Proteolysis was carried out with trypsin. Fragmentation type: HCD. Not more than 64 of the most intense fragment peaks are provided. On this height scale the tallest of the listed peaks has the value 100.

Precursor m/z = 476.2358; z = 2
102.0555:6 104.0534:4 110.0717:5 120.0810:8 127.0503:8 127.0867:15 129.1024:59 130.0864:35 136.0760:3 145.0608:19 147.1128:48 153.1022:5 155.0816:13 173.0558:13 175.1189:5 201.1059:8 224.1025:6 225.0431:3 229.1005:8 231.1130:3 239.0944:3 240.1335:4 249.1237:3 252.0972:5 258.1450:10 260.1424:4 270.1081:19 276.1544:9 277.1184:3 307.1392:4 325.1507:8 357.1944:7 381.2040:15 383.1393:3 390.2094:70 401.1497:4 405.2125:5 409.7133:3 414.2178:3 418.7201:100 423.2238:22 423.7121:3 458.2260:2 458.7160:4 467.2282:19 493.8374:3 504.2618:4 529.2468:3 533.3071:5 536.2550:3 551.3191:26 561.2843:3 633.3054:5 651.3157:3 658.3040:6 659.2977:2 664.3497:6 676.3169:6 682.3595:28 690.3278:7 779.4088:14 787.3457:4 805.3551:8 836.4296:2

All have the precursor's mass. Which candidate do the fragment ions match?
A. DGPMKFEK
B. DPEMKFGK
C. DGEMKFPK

A, sequence DGPMKFEK. Ion matches (b and y): 15 for A, 4 for B and 7 for C.

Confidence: 0.99
What each peak is:
y1: 147.1128
y2: 276.1544
y3: 423.2238
y4: 551.3191
y5: 682.3595
y6: 779.4088
y6^2: 390.2094
y7: 836.4296
y7^2: 418.7201
b2: 173.0558
b3: 270.1081
b4: 401.1497
b5: 529.2468
b6: 676.3169
b7: 805.3551
y1-H2O: 129.1024
y1-NH3: 130.0864
y2-H2O: 258.1450
y3-H2O: 405.2125
y4-H2O: 533.3071
y5-H2O: 664.3497
y6-H2O^2: 381.2040
y7-H2O^2: 409.7133
b3-H2O: 252.0972
b4-H2O: 383.1393
b6-H2O: 658.3040
b7-H2O: 787.3457
a2: 145.0608
prec-H2O^2: 467.2282
int. GP-CO: 127.0867
int. GP: 155.0816
int. PM-CO: 201.1059
int. PM: 229.1005
int. FE-CO: 249.1237
int. MK: 260.1424
int. FE: 277.1184
int. PMK: 357.1944
int. GPMK: 414.2178
int. PMKF: 504.2618
int. MKFE: 536.2550
int. PMKFE: 633.3054
immonium E: 102.0555
immonium M: 104.0534
immonium F: 120.0810